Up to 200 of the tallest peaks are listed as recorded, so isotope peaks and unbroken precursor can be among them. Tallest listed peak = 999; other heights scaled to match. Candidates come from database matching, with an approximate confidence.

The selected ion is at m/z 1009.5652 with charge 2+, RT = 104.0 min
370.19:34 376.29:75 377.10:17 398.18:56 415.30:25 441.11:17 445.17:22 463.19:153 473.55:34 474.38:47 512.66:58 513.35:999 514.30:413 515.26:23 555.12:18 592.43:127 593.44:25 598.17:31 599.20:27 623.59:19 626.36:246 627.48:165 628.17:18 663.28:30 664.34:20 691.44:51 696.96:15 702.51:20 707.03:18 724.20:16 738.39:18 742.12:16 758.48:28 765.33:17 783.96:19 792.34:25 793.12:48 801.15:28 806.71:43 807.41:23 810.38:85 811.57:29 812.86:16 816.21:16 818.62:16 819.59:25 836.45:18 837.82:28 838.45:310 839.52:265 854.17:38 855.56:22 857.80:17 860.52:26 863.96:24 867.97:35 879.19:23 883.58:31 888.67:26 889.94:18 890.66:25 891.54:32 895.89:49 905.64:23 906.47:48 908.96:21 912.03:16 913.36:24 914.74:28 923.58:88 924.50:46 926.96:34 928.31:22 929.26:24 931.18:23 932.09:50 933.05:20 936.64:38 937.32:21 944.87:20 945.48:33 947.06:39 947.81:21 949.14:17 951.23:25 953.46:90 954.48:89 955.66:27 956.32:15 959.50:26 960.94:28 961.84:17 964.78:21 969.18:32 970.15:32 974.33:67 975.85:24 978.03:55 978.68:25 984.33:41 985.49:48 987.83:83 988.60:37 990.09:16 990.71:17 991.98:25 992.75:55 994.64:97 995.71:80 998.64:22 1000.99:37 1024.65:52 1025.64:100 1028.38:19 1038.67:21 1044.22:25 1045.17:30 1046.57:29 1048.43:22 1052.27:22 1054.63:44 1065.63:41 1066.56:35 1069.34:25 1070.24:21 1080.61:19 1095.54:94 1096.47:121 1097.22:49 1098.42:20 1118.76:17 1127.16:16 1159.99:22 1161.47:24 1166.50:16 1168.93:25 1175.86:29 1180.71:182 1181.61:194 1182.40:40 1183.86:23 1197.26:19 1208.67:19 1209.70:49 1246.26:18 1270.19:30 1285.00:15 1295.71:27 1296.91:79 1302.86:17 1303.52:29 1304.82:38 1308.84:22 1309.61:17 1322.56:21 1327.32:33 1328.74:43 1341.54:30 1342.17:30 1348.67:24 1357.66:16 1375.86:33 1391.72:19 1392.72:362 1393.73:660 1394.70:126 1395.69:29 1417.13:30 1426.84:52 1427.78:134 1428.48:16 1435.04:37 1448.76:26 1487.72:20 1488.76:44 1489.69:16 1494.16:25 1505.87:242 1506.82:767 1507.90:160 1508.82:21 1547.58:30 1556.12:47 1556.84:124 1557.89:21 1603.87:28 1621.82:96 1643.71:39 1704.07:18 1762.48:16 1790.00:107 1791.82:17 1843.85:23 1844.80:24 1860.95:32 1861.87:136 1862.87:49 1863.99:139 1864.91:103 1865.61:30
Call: (+229.16)-PADLPSLAADFVESK(+229.16)
Posterior probability: 0.99
Mods: a TMT 6/10/11-plex tag on the N-terminus and a TMT 6/10/11-plex tag on K15
Calculated monoisotopic mass: 2017.1138 Da
Cleavages seen: 12 of 14
From protein: Albumin (ALB, P02768)
Location: 323-337
Taxon: Homo sapiens
Observed mass: 2017.116 Da
Peaks accounted for:
376.29 → y1
377.10 → y1 13C
463.19 → y2
513.35 → b3
514.30 → b3 13C
592.43 → y3
593.44 → y3 13C
626.36 → b4
691.44 → y4
810.38 → b6
811.57 → b6 13C
838.45 → y5
905.64 → b7-H2O
923.58 → b7
924.50 → b7 13C
953.46 → y6
994.64 → b8
1024.65 → y7
1065.63 → b9
1066.56 → b9 13C
1095.54 → y8
1180.71 → b10
1295.71 → y10
1392.72 → y11
1426.84 → b12
1505.87 → y12
1603.87 → y13-NH3

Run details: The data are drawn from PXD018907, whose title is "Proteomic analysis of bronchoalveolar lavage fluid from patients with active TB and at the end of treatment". Species: Homo sapiens. Exploratory study of the host proteome in bronchoalveolar lavage fluid supernatant from tuberculosis patients, comparing active pretreatment TB cases with clinically cured patients at the end of standard 6-month therapy (one of whom later relapsed). All ten patient samples were multiplexed in a single TMT 10-plex set and fractionated into 10 fractions before LC-MS. Sample conditions: material: bronchoalveolar lavage fluid supernatant; mixed groups: active TB pretreatment and end of treatment in one TMT set; extract: albumin and IgG depleted, C18 StageTip fractionated peptides; fraction: fraction 6. The enzyme used for digestion was trypsin. Setup: Orbitrap Fusion Lumos, CID. The fragment scans are low resolution (about ±0.5 m/z).